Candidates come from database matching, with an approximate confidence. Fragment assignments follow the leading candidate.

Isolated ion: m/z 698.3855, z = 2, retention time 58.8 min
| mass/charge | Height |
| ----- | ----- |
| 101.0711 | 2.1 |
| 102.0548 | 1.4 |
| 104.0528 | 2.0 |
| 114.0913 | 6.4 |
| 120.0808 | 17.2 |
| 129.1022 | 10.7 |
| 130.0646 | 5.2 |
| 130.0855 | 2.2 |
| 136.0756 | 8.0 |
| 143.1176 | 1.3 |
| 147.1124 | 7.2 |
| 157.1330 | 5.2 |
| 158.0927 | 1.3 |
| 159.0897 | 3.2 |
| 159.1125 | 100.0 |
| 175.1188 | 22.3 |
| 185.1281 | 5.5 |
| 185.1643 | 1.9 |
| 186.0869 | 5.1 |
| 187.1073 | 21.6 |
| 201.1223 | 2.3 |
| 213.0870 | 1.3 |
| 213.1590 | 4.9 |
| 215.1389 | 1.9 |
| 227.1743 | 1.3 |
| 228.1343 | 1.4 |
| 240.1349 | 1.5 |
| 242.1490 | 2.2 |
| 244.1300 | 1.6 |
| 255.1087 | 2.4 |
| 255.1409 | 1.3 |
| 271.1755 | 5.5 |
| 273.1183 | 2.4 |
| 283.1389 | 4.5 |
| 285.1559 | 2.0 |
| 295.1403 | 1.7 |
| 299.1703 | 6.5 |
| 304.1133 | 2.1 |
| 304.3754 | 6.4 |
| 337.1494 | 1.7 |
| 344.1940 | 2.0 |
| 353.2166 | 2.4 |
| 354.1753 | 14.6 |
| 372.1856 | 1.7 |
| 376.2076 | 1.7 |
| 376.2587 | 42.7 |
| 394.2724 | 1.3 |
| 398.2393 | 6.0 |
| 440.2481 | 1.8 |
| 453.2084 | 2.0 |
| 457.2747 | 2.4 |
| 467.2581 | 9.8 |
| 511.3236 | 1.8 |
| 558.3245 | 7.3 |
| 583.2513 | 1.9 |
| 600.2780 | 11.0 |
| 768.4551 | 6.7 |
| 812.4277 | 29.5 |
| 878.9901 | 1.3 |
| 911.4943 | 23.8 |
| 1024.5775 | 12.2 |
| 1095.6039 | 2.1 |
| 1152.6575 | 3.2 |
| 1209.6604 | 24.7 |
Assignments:
175.12  y1
453.21  y3
600.28  y4
812.43  y6
911.49  y7
1024.58  y8
1095.60  y9
1152.66  y10
1209.66  y11
187.11  b2
244.13  b3
372.19  b5
158.09  y1-NH3
273.12  y2-NH3
583.25  y4-NH3
283.14  b4-H2O
354.18  b5-H2O
467.26  b6-H2O
159.11  a2
344.19  a5
157.13  int AL-CO
185.13  int AL
185.16  int LV-CO
186.09  int GGA
213.16  int LV
242.15  int GAL
285.16  int VGGA
299.17  int GGAL
120.08  Imm-F
136.08  Imm-Y
Match: SVGGALVLVFYDR
Confidence: secure, 99%
Mods: none
Calculated mass: 1394.7558 Da
Precursor mass error: +0.5 ppm
Share of listed intensity explained: 70%
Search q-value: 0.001
Precursor neutral mass: 1394.756 Da

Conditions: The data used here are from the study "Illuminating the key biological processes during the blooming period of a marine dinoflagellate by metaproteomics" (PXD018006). The origin of the sample is Prorocentrum donghaiense. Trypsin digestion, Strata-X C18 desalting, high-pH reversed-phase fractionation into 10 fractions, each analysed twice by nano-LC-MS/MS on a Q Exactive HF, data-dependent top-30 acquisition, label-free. Experimental condition: material: cells (field phytoplankton); setting: coastal sea, dinoflagellate bloom area; extract: tryptic peptides, high-pH reversed-phase fraction. The protein sample was treated with trypsin for digestion. The instrument was Q Exactive HF, and the fragmentation method was HCD.